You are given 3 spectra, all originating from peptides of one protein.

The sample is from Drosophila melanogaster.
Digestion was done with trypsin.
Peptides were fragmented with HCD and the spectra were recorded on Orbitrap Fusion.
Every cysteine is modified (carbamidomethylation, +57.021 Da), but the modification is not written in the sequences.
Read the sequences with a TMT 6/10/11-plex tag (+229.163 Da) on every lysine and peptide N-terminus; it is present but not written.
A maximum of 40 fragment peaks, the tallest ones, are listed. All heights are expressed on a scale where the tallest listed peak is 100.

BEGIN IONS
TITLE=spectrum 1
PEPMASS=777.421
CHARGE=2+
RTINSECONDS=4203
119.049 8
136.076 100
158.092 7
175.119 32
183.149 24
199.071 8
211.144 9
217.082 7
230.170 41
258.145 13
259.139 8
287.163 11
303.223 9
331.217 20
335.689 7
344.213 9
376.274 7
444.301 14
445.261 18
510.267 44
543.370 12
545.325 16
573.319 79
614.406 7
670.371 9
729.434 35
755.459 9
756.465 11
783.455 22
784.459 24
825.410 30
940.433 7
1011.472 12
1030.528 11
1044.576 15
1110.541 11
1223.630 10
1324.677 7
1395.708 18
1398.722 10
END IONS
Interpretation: TLVADISDAYTR (secure, 99%)
Peak annotations: 136.076 = immonium Y, 158.092 = y1-NH3, 175.119 = y1, 230.170 = intact tag, 259.139 = y2-NH3, 303.223 = a1, 331.217 = b1, 444.301 = b2, 510.267 = y4, 543.370 = b3, 614.406 = b4, 729.434 = b5, 825.410 = y7, 940.433 = y8, 1011.472 = y9, 1044.576 = b8, 1110.541 = y10, 1223.630 = y11

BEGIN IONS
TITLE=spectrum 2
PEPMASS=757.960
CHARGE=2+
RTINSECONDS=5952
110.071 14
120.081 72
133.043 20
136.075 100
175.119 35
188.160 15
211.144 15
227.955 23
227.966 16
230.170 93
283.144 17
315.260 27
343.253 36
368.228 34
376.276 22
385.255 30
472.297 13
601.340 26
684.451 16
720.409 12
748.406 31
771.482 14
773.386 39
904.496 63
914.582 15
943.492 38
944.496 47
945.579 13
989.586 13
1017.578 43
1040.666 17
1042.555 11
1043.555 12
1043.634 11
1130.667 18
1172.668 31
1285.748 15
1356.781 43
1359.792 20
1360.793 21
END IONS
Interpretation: LEEFVGLIPLR (secure, 99%)
Peak annotations: 120.081 = immonium F, 175.119 = y1, 211.144 = int(IP), 230.170 = intact tag, 315.260 = a1, 343.253 = b1, 368.228 = y3-NH3, 385.255 = y3, 472.297 = b2, 601.340 = b3, 720.409 = a4, 748.406 = b4, 904.496 = b6, 914.582 = y8, 989.586 = a7, 1017.578 = b7, 1043.634 = y9, 1130.667 = b8, 1172.668 = y10

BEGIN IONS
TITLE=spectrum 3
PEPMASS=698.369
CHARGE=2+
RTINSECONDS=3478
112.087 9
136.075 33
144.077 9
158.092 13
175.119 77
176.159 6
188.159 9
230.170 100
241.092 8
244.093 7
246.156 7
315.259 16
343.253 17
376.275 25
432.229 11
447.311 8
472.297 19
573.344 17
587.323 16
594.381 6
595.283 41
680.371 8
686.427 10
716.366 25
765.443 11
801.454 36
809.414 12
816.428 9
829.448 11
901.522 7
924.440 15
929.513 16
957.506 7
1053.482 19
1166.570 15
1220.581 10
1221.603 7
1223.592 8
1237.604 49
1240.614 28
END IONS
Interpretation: LETIDQYER (secure, 99%)
Peak annotations: 112.087 = immonium R-NH3, 136.075 = immonium Y, 158.092 = y1-NH3, 175.119 = y1, 230.170 = intact tag, 244.093 = int(DQ), 315.259 = a1, 343.253 = b1, 472.297 = b2, 573.344 = b3, 595.283 = y4, 686.427 = b4, 801.454 = b5, 901.522 = a6, 924.440 = y7, 929.513 = b6, 1053.482 = y8

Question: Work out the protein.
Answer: rRNA biogenesis protein RRP5 (Rrp5, Q9VC94).

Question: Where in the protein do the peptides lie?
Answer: TLVADISDAYTR (101-112), LEEFVGLIPLR (635-645), LETIDQYER (1164-1172).

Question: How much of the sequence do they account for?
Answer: 32 of 1430 residues (2%).